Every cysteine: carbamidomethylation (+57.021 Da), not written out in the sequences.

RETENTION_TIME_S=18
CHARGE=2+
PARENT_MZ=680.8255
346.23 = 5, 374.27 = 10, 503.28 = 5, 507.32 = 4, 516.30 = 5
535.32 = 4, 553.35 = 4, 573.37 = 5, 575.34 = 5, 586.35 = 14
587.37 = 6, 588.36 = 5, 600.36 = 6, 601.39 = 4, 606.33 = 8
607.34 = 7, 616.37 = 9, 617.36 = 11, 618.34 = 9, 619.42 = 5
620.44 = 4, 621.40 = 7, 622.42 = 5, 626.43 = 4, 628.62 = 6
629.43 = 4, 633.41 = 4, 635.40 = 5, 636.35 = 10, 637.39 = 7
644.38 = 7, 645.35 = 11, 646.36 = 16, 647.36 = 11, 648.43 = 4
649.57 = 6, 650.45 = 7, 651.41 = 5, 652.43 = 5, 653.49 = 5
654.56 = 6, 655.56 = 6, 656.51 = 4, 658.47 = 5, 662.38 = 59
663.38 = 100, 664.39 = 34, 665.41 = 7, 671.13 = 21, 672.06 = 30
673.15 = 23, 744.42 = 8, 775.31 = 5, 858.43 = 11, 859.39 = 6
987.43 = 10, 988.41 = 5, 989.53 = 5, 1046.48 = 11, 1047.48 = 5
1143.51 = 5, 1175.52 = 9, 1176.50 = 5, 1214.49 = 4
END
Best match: GKEGMNASPDGVAK (prob. 0.99)
Calculated mass: 1359.6453 Da
Matched intensity: 27%
Backbone bonds with an ion: 9 of 13
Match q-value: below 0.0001
Observed mass: 1359.636 Da
Matched peaks: y4 = 374.27; y6 = 586.35; y8 = 744.42; y9 = 858.43; y11 = 1046.48; y12 = 1175.52; y13++ = 652.43; b5 = 503.28; b6 = 617.36; b8 = 775.31; b10 = 987.43; b12 = 1143.51; b13 = 1214.49; b6-NH3 = 600.36; precursor-H2O++ = 672.06; y6 iso1 = 587.37; y9 iso1 = 859.39; b10 iso1 = 988.41; y11 iso1 = 1047.48; y12 iso1 = 1176.50

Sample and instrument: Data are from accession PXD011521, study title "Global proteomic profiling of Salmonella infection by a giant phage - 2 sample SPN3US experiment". The digest was prepared with trypsin. MS used: LTQ Orbitrap Velos. MS2 resolution: low (0.5 m/z tolerance).